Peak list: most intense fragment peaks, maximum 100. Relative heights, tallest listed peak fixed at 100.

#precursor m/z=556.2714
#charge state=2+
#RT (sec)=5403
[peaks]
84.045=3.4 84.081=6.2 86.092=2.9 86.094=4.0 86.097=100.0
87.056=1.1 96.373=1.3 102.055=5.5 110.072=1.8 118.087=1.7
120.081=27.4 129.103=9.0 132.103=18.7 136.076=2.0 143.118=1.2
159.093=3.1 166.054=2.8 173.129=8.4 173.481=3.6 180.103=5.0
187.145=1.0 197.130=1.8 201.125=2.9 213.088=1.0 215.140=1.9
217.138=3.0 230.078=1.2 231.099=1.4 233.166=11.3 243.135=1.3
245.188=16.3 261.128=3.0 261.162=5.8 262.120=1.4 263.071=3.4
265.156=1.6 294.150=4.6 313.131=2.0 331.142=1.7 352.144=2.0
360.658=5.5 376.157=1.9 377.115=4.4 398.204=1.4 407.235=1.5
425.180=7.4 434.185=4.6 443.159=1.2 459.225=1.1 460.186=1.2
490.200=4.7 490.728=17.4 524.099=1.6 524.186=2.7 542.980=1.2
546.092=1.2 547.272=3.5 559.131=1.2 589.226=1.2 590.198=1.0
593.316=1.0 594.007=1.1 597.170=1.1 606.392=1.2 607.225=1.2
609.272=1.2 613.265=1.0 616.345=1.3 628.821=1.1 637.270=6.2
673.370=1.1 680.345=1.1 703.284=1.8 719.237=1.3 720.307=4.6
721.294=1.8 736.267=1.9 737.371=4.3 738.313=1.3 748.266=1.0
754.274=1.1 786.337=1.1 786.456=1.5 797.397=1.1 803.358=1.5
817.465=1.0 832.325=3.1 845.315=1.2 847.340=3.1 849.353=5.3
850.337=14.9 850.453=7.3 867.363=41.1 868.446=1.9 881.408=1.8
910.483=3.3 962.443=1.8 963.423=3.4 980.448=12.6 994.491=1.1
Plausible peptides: {"IM[+15.9949]DNFTEII": 0.99}
Modified residues: oxidation on M2 | Molecular formula: C49H78N10O17S | Precursor error: +1.4 ppm | Bonds covered: 7 of 8 | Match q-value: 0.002 | Protein's organism: Homo sapiens | Stretches of unproven order: I1-M2
Peak identities: 84.05 Imm-E-H2O, 86.10 Imm-L/I, 87.06 Imm-N, 102.06 Imm-E, 120.08 Imm-F, 132.10 y1, 197.13 b2-CH4SO, 213.09 internal-TE-H2O, 215.14 internal-EI-CO, 230.08 internal-DN, 231.10 internal-TE, 243.14 internal-EI, 245.19 y2, 261.13 b2, 262.12 internal-NF, 263.07 internal-M[+15.9949]D, 376.16 b3, 377.12 internal-M[+15.9949]DN, 490.20 b4, 524.19 internal-M[+15.9949]DNF, 547.27 p-H2O 2+, 609.27 a5, 637.27 b5, 720.31 b6-H2O, 721.29 b6-NH3, 738.31 b6, 803.36 b7-CH4SO, 849.35 b7-H2O, 850.34 b7-NH3, 867.36 b7, 962.44 b8-H2O, 963.42 b8-NH3, 980.45 b8

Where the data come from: The sample was obtained from Homo sapiens. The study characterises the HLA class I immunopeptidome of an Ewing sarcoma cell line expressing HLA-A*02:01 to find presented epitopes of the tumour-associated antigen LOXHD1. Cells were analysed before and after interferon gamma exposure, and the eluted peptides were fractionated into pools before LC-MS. The sample: run type: fraction series; strain: SK-N-MC expressing HLA-A*02:01; material: cells; health: Ewing sarcoma; treatment: interferon gamma; dose: 100 IU/mL; time: 24 h; extract: HLA class I peptides (bb7.2 immunoprecipitation); fraction: 1. Digestion protocol: none (no protease). Measured on Orbitrap Fusion (HCD).